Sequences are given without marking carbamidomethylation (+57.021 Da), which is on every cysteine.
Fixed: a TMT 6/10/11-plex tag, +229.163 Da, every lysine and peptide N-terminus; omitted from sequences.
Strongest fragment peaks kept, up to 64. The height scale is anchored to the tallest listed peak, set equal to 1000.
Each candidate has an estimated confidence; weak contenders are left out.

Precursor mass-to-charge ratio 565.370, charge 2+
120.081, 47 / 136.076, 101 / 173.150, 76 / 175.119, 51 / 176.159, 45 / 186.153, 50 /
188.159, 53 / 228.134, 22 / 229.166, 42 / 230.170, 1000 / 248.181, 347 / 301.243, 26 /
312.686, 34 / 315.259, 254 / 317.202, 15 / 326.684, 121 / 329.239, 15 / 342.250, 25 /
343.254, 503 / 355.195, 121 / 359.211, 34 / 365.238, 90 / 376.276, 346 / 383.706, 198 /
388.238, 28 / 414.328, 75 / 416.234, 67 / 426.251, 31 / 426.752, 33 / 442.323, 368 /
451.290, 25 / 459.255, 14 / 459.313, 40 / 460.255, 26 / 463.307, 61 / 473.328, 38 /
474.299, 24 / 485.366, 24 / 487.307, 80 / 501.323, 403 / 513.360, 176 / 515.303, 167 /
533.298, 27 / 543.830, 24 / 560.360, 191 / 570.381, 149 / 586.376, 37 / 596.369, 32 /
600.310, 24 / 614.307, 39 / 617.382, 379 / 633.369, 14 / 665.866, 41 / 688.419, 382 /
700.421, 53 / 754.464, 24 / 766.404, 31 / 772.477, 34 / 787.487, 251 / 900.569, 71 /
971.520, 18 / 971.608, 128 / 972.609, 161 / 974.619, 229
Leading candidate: LVAGPSK, 99%
Modified residues: only the fixed ones
Calculated mass: 1128.7272 Da
Intensity explained: 55%
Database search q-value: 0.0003
Protein match: Soluble scavenger receptor cysteine-rich domain-containing protein SSC5D (SSC5D, A1L4H1)
Location: 469-475
Peak labels:
120.081, 47 ? / 136.076, 101 ? / 173.150, 76 ? / 175.119, 51 ? / 176.159, 45 ? / 186.153, 50 ? /
188.159, 53 ? / 228.134, 22 int VAG / 229.166, 42 ? / 230.170, 1000 cleaved tag / 248.181, 347 ? / 301.243, 26 ? /
312.686, 34 ? / 315.259, 254 a1 / 317.202, 15 ? / 326.684, 121 ? / 329.239, 15 ? / 342.250, 25 ? /
343.254, 503 b1 / 355.195, 121 ? / 359.211, 34 ? / 365.238, 90 ? / 376.276, 346 y1 / 383.706, 198 ? /
388.238, 28 ? / 414.328, 75 a2 / 416.234, 67 ? / 426.251, 31 ? / 426.752, 33 ? / 442.323, 368 b2 /
451.290, 25 ? / 459.255, 14 ? / 459.313, 40 ? / 460.255, 26 ? / 463.307, 61 y2 / 473.328, 38 ? /
474.299, 24 ? / 485.366, 24 a3 / 487.307, 80 ? / 501.323, 403 ? / 513.360, 176 b3 / 515.303, 167 ? /
533.298, 27 ? / 543.830, 24 ? / 560.360, 191 y3 / 570.381, 149 b4 / 586.376, 37 ? / 596.369, 32 ? /
600.310, 24 ? / 614.307, 39 ? / 617.382, 379 y4 / 633.369, 14 ? / 665.866, 41 ? / 688.419, 382 y5 /
700.421, 53 ? / 754.464, 24 b6 / 766.404, 31 ? / 772.477, 34 ? / 787.487, 251 y6 / 900.569, 71 ? /
971.520, 18 ? / 971.608, 128 ? / 972.609, 161 ? / 974.619, 229 ?

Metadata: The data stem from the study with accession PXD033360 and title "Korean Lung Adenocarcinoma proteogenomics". The sample was taken from Homo sapiens. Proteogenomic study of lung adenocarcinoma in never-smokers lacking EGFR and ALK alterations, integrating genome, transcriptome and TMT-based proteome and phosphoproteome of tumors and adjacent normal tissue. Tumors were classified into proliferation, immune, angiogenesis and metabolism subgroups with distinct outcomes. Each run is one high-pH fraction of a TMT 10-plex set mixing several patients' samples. Sample conditions: material: lung tissue; clinical group: never-smoker lung adenocarcinoma without EGFR or ALK alteration; extract: tryptic peptides, high-pH reversed-phase fraction, global proteome; fraction: 21. The proteins underwent trypsin digestion. Fragmentation was carried out by HCD, with Q Exactive as the instrument.